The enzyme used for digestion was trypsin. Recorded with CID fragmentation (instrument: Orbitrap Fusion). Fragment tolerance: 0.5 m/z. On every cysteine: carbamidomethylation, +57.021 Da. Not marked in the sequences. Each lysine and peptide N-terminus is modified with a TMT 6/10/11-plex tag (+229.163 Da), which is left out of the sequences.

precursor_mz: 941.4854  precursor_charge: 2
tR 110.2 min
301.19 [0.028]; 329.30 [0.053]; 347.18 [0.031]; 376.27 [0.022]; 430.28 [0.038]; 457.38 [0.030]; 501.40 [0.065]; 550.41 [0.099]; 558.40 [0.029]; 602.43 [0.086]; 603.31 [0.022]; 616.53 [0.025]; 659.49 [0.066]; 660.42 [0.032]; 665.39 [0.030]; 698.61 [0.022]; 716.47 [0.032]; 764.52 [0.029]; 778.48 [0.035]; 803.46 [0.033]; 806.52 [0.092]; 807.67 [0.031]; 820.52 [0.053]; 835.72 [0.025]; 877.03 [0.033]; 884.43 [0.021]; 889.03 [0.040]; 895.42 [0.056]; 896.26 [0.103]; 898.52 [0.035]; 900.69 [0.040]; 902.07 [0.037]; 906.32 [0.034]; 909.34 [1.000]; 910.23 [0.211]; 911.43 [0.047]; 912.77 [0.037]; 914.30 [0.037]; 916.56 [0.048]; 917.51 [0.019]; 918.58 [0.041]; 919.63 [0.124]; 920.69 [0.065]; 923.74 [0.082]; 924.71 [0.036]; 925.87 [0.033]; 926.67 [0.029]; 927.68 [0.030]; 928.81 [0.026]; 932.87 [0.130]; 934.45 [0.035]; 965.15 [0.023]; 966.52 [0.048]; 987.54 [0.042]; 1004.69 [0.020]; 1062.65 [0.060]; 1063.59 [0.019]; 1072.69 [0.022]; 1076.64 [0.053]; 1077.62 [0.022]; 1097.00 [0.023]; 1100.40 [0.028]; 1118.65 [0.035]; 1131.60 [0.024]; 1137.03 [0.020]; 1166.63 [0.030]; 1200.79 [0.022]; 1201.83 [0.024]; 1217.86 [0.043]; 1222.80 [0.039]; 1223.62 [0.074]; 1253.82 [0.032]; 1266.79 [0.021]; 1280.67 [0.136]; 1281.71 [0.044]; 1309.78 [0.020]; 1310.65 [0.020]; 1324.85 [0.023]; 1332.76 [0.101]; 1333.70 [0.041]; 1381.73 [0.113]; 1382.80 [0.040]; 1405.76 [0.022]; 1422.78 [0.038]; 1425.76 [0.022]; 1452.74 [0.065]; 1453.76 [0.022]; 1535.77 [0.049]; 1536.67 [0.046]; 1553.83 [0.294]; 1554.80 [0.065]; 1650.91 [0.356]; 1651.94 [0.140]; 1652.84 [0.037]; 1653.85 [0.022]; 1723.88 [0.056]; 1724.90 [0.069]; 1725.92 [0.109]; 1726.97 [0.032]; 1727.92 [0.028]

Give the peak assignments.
[(1650.91, "b13+"), (1553.83, "y14+"), (1651.94, "b13+ isotope"), (1280.67, "y11+"), (932.87, "prec-H2O++"), (1381.73, "y12+"), (806.52, "b6+"), (602.43, "b4+"), (1223.62, "y10+"), (659.49, "b5+"), (1554.80, "y14+ isotope"), (1452.74, "y13+"), (501.40, "b3+"), (1062.65, "b8+"), (820.52, "y7+"), (1076.64, "y9+"), (329.30, "b1+"), (916.56, "b7-H2O+"), (1382.80, "y12+ isotope"), (1222.80, "b9+"), (1422.78, "b11+"), (430.28, "b2+"), (778.48, "a6+"), (803.46, "y7-NH3+"), (660.42, "y6+"), (807.67, "b6+ isotope"), (347.18, "y3+"), (603.31, "b4+ isotope"), (1405.76, "b11-NH3+"), (1453.76, "y13+ isotope"), (1077.62, "y9+ isotope"), (1309.78, "b10+"), (1063.59, "b8+ isotope")]

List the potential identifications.
* VTATGFQQCSLIDGR	0.99